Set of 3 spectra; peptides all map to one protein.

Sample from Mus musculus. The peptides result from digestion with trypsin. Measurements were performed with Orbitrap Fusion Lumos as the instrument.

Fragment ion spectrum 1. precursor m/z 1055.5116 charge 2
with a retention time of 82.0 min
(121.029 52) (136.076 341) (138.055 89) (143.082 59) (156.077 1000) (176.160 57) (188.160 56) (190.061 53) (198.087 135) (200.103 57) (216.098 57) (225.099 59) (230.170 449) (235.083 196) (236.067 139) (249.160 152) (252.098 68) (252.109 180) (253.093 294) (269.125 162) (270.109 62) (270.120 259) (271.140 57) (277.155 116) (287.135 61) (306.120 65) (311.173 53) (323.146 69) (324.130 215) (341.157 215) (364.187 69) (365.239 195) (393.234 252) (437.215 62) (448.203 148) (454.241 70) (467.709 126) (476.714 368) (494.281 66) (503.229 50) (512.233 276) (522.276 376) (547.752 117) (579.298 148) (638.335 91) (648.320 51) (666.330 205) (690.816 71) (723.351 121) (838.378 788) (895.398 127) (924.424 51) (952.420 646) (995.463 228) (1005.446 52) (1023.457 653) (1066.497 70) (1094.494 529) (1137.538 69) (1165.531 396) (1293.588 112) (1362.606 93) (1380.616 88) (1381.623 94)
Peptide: [TMT6plex]-YEGSGDGGAAAQSLYIANH, high, 99%
Fragment annotation: imm Y at 136.076, int(AA) at 143.082, y1 at 156.077, int(QS-H2O) at 198.087, int(AQ) at 200.103, int(QS) at 216.098, cleaved tag at 230.170, int(LY-CO) at 249.160, y2-H2O at 252.109, y2-NH3 at 253.093, int(AQS-H2O) at 269.125, y2 at 270.120, int(AAQ) at 271.140, int(LY) at 277.155, int(AQS) at 287.135, y3-H2O at 323.146, y3-NH3 at 324.130, y3 at 341.157, int(SLY) at 364.187, a1 at 365.239, b1 at 393.234, y4-NH3 at 437.215, y4 at 454.241, a2 at 494.281, b2 at 522.276, b3 at 579.298, a4 at 638.335, b4-H2O at 648.320, b4 at 666.330, b5 at 723.351, b6 at 838.378, b7 at 895.398, a8 at 924.424, b8 at 952.420, a9 at 995.463, b9-H2O at 1005.446, b9 at 1023.457, a10 at 1066.497, b10 at 1094.494, a11 at 1137.538, b11 at 1165.531, b12 at 1293.588, b13-H2O at 1362.606, b13 at 1380.616, b13 13C at 1381.623

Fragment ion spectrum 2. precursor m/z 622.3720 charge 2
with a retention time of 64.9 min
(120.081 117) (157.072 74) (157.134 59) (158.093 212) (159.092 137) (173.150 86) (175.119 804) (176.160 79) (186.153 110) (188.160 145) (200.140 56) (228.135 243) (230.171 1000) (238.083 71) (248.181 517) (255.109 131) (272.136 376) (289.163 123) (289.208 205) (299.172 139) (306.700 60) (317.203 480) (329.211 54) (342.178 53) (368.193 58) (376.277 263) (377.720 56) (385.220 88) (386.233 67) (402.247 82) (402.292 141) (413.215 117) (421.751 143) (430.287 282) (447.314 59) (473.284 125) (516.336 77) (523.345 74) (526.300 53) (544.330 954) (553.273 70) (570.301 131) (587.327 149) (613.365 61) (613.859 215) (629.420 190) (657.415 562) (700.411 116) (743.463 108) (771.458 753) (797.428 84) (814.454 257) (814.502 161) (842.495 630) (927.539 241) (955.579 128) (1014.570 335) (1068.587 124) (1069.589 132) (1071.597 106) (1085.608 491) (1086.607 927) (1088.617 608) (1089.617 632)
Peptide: [TMT6plex]-SLNLNAINR, high, 99%
Fragment annotation: y1-NH3 at 158.093, y1 at 175.119, int(LN-CO) at 200.140, int(LN) at 228.135, cleaved tag at 230.171, y2-NH3 at 272.136, y2 at 289.163, a1 at 289.208, int(LNA) at 299.172, b1 at 317.203, int(NLN) at 342.178, y3-NH3 at 385.220, y3 at 402.247, a2 at 402.292, int(NLNA) at 413.215, b2 at 430.287, y4 at 473.284, a3 at 516.336, b3 at 544.330, y5-NH3 at 570.301, y5 at 587.327, precursor-H2O++ at 613.365, precursor-NH3++ at 613.859, a4 at 629.420, b4 at 657.415, y6 at 700.411, a5 at 743.463, b5 at 771.458, y7-NH3 at 797.428, y7 at 814.454, a6 at 814.502, b6 at 842.495, y8 at 927.539, b7 at 955.579

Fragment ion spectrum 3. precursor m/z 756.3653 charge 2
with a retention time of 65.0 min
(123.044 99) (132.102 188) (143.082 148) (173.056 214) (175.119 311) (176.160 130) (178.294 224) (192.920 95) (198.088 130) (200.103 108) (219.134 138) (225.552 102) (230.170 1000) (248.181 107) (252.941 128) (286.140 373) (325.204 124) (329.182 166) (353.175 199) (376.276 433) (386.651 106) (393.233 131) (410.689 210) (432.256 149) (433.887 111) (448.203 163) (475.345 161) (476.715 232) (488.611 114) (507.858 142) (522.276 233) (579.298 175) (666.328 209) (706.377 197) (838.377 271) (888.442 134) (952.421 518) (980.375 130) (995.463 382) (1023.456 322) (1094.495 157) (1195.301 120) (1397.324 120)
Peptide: [TMT6plex]-YEGSGDGGAAAQSL, high, 99%
Fragment annotation: y1 at 132.102, int(GAA) at 200.103, y2 at 219.134, cleaved tag at 230.170, y3-H2O at 329.182, b1 at 393.233, b2 at 522.276, b3 at 579.298, b4 at 666.328, b6 at 838.377, b8 at 952.421, a9 at 995.463, b9 at 1023.456, b10 at 1094.495

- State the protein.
  Fructose-bisphosphate aldolase C (Aldoc, P05063).

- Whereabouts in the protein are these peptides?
  SLNLNAINR (281-289), YEGSGDGGAAAQSL (343-356), YEGSGDGGAAAQSLYIANH (343-361).

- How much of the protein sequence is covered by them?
  Sequence coverage is 8% (28 of 363 residues).